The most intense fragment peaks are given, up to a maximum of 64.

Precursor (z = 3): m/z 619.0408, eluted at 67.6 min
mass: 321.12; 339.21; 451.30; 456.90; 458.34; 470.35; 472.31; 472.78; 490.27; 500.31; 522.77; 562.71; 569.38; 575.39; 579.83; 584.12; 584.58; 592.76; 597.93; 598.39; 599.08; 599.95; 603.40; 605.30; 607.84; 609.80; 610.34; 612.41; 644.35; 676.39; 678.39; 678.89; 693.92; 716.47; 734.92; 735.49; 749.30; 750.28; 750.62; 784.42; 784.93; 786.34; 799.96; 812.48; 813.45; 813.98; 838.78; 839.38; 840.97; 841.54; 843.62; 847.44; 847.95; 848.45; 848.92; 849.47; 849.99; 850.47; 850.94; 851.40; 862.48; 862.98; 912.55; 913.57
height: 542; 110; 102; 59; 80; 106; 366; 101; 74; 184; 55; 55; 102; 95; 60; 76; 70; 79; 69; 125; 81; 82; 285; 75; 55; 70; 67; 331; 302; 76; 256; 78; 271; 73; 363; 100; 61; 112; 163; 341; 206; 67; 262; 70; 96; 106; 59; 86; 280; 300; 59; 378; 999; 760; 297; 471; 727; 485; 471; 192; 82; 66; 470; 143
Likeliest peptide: (tmtpro)-GAGLPSRPVSEIVLR 0.99
Modifications: a TMTpro tag on the N-terminus; Theoretical neutral mass: 1854.1012 Da; Share of listed intensity explained: 23%; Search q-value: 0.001; Source protein: Xylose transport system permease protein XylH (KY5_6185, A0A291QIC6); Position in protein: 236-250; Protein's organism: Streptomyces formicae; Observed mass: 1854.101 Da; Order not shown by the fragments: G1-G3, P5-R7, P8-V9, S10-E11
Assigned peaks: y8 (912.55), b7^2 (472.31), b12^2 (734.92), b13^2 (784.42), b4 (603.40), b14^2 (840.97), b11^2 (678.39), y4 (500.31), y8 isotope (913.57), a4 (575.39), b3 (490.27), y6 (716.47), y8^2 (456.90)

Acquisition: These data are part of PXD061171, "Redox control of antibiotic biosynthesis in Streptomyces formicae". The sample originates from Streptomyces formicae. Digestion was done with trypsin. Fragmentation was carried out by CID, with Orbitrap Eclipse as the instrument. Fragment masses are of low resolution, good to about 0.5 m/z.